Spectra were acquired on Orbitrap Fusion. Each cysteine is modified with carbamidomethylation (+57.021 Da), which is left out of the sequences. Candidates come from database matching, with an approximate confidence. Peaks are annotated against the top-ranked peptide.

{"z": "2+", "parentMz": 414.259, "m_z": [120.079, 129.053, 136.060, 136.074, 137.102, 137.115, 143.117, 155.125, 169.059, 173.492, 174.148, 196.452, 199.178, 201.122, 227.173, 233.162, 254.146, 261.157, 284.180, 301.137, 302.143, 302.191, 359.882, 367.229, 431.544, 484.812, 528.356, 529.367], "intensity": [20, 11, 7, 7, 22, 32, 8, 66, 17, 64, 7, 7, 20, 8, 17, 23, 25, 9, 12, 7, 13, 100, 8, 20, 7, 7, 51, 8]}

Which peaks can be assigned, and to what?
120.079,imm(F)
137.115,y1-H2O
155.125,y1
169.059,b2-H2O
199.178,internal II-CO
227.173,internal II
233.162,internal LF-CO
261.157,internal LF
284.180,y2-H2O
302.191,y2
528.356,y4
529.367,y4 isotope

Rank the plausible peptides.
EGIILFK(+8.01) (very high, 99%)

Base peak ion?
m/z: 302.191 | Ion: y2 | Description: the last 2 residues (FK), charge 1+